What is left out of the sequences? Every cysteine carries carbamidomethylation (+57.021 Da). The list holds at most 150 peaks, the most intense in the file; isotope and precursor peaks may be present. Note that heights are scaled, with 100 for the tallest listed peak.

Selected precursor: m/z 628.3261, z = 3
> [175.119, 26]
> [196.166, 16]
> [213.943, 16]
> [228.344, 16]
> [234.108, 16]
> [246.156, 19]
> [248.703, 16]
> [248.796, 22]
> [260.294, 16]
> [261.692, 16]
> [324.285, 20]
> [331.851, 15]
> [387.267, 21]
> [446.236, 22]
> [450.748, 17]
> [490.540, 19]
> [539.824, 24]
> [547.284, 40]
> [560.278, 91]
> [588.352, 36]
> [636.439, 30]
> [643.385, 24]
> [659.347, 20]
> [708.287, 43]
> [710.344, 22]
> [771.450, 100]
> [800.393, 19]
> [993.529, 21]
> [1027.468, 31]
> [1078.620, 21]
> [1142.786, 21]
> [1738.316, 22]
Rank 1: TGFGTDEPPPIQQQVLR
Reliability: 0.90
Calculated monoisotopic mass: 1881.9585 Da | Precursor mass error: -1.1 ppm | Matched intensity: 34% | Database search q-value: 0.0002 | Taxon: Caenorhabditis elegans
Labelled peaks: 771.450 y6 | 708.287 b7 | 588.352 y10²⁺ | 175.119 y1 | 643.385 y5 | 539.824 y9²⁺ | 387.267 y3 | 1078.620 y9

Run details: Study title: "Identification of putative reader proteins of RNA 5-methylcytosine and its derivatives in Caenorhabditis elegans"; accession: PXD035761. In terms of species, the sample is from Caenorhabditis elegans. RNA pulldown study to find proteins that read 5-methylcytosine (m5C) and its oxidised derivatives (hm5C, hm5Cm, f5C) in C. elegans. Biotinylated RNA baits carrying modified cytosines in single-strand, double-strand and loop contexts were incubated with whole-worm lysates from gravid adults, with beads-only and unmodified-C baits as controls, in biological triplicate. Recorded for this sample: material: whole worm lysate, RNA bait pulldown; time: gravid adult; medium: NGM plates with E. coli HB101. The digestion used trypsin. Mass spectrometer: Q Exactive. Fragment peaks have been charge-reduced to 1+ wherever their charge could be determined.